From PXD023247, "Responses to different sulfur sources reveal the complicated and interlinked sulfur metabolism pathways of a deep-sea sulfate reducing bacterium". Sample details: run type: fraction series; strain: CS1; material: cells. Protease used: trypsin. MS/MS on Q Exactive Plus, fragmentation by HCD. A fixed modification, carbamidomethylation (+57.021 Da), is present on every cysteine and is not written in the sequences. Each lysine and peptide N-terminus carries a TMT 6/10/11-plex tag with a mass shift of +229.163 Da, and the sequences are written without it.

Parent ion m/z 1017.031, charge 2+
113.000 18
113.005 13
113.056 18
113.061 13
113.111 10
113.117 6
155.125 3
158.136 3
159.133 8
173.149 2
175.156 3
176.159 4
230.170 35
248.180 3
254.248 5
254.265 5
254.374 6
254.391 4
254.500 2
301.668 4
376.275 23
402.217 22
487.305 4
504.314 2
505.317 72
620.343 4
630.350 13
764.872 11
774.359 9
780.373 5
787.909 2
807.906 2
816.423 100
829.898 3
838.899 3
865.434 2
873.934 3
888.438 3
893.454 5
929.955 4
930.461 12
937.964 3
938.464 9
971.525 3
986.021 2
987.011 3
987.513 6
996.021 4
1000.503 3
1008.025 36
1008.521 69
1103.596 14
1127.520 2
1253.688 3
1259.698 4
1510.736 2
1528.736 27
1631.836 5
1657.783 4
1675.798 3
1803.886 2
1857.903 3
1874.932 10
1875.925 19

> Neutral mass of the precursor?
The calculation (m/z − 1.00728) × 2 returns 2032.047 Da.

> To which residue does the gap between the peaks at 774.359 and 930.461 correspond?
Gap of 156.102 observed, consistent with residue mass 156.101 for arginine (R).

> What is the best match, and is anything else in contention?
GDGWERPILCDEK
Match probability: 99%

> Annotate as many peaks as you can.
y11²⁺ (816.423), y2 (505.317), p-NH3²⁺ (1008.521), p-H2O²⁺ (1008.025), whole tag (230.170), b11 (1528.736), y1 (376.275), b2 (402.217), y7 (1103.596), y8²⁺ (630.350), b6 (930.461), b11²⁺ (764.872), b5 (774.359), y4 (780.373), y11 (1631.836), y5 (893.454), y2-H2O (487.305), b12 (1657.783), y8 (1259.698), y3 (620.343), b9 (1253.688), y12²⁺ (873.934), b11-H2O (1510.736), y11-NH3²⁺ (807.906), y10²⁺ (787.909)

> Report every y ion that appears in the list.
y1, y2, y3, y4, y5, y7, y8, y10, y11 and y12.

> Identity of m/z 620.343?
What appears at m/z 620.343 is y3, namely the last 3 residues (DEK), charge 1+.